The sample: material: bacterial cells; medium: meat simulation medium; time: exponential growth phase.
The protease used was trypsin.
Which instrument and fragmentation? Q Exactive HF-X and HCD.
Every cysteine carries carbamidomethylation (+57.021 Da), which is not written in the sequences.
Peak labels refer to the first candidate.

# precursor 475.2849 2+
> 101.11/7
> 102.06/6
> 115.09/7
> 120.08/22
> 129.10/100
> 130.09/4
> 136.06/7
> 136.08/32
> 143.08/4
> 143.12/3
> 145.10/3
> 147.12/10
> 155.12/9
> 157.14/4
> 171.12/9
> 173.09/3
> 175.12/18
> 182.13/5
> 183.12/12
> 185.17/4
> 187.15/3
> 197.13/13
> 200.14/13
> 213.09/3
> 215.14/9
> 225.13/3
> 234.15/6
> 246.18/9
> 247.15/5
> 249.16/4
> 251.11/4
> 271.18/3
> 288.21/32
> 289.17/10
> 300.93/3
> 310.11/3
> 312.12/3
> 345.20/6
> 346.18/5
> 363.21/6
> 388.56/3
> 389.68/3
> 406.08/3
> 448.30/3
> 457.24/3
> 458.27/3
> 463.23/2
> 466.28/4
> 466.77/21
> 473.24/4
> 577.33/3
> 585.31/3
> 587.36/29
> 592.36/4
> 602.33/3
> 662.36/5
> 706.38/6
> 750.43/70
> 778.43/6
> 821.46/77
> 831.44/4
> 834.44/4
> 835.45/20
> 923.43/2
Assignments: {"101.11": "a1", "102.06": "immonium E", "136.08": "immonium Y", "143.12": "internal-LG-CO", "171.12": "internal-LG", "175.12": "y1", "182.13": "b2-H2O", "183.12": "b2-NH3", "200.14": "b2", "271.18": "y2-NH3", "288.21": "y2", "345.20": "b3-H2O", "346.18": "b3-NH3", "363.21": "b3", "457.24": "y4-NH3", "466.28": "precursor-H2O++", "466.77": "precursor-NH3++", "587.36": "y5", "662.36": "b6", "750.43": "y6", "821.46": "y7"}
Peptide call: KAYLGEIR
Reliability: firm
Modifications: none
Chemical formula: C43H72N12O12
Matched intensity: 53%
Backbone bonds with an ion: 5 of 7
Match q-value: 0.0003
Precursor neutral mass: 948.555 Da
Stretches of unproven order: L4-E6